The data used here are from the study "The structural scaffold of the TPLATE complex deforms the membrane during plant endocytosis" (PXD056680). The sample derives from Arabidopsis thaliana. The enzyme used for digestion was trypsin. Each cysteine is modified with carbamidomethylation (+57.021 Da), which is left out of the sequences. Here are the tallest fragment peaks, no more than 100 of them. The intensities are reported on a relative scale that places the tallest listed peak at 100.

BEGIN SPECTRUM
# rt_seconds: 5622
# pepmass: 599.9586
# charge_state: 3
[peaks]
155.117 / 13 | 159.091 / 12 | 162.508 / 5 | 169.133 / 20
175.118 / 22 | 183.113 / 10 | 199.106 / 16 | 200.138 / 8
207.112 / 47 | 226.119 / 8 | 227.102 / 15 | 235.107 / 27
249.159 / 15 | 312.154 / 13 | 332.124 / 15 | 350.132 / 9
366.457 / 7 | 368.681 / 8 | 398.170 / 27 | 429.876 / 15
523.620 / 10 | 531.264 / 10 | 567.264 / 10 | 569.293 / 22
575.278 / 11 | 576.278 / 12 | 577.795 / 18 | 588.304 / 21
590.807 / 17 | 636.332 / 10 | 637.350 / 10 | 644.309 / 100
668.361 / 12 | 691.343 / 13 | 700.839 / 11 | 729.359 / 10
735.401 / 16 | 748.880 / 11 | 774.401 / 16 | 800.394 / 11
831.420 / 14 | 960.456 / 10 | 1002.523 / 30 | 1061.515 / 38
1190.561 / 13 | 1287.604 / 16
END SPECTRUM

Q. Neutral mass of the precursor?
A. That works out to 1796.854 Da: (m/z − 1.00728) × 3.

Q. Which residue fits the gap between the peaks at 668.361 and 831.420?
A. Measured gap 163.059 versus residue mass 163.063: a match to tyrosine (Y).

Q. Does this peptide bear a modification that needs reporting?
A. Modifications to report: none.

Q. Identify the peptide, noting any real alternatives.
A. AYYLPETEYVHWAR
Assignment confidence: confident, 99%

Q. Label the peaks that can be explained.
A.
159.091  immonium W
175.118  y1
199.106  int(PE-28)
207.112  a2
227.102  int(PE)
235.107  b2
398.170  b3
531.264  y8^2+
569.293  y4
576.278  y13^3+
644.309  y10^2+
668.361  y5
831.420  y6
1061.515  y8
1190.561  y9
1287.604  y10